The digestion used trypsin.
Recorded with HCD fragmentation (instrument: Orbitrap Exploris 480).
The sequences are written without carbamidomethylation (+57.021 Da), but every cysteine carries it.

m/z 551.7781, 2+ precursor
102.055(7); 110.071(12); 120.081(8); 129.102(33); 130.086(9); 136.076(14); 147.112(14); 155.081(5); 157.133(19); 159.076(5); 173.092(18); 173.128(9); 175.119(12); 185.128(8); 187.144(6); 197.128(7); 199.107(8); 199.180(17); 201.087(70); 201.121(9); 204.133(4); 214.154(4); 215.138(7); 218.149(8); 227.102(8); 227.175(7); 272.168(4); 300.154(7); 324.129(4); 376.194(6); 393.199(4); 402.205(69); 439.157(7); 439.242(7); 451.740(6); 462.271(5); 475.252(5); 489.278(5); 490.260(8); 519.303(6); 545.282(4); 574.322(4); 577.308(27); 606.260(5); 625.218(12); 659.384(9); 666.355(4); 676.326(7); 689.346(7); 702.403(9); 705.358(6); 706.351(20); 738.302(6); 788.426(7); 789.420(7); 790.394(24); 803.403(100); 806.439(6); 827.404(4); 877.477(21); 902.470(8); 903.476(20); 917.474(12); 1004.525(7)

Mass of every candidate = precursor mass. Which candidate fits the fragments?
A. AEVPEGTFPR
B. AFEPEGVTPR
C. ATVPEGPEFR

A

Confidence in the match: 99%
Fragment annotation: [(175.119, "y1"), (272.168, "y2"), (577.308, "y5"), (706.351, "y6"), (803.403, "y7"), (402.205, "y7++"), (902.470, "y8"), (451.740, "y8++"), (201.087, "b2"), (300.154, "b3"), (393.199, "y7-H2O++"), (173.092, "a2"), (159.076, "int GT"), (197.128, "int VP"), (199.107, "int PE-CO"), (227.102, "int PE"), (102.055, "imm E"), (120.081, "imm F")]
Likely interfering peptide: VTITDVAAEGK [z=2] - y1 147.112, b2 201.121, y2 204.133, y5 475.252, y6 574.322, y7 689.346, y8 790.394, y9 903.476, y10 1004.525